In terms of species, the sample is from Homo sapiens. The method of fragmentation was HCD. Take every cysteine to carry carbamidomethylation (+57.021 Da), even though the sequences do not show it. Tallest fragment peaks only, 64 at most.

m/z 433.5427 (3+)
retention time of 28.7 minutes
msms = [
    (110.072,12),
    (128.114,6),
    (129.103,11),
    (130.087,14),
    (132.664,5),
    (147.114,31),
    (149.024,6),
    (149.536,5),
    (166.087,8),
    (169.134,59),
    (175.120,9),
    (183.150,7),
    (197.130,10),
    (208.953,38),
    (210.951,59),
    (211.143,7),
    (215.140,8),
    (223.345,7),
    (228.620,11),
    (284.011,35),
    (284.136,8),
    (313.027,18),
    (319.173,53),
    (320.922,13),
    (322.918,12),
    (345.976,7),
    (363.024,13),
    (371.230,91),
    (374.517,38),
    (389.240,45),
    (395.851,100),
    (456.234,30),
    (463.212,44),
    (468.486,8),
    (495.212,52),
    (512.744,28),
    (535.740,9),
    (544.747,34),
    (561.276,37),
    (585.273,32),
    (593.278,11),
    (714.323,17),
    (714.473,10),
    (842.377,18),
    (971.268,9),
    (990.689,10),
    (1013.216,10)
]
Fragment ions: {"y1": 175.120, "y3": 319.173, "y4": 456.234, "y4 2+": 228.620, "y5": 585.273, "y6": 714.323, "y7": 842.377, "y8 2+": 495.212, "y9 2+": 544.747, "y10 2+": 593.278, "y10 3+": 395.851, "b2": 211.143, "y5-H2O 2+": 284.136, "y8-CH4SO 2+": 463.212, "y9-CH4SO 2+": 512.744, "y9-H2O 2+": 535.740, "y10-CH4SO 2+": 561.276, "a2": 183.150, "immonium H": 110.072}
Best candidate: LPVM[Oxidation]QEEHGSR
Probability: 0.99
Elemental formula: C53H87N17O19S; Monoisotopic mass: 1297.6085 Da; Precursor mass error: -1.7 ppm; From protein: NIPA-like protein 3 (NIPAL3, Q6P499); Location: 380-390; Measured neutral mass: 1297.606 Da; Residues the ladder does not order: G9-S10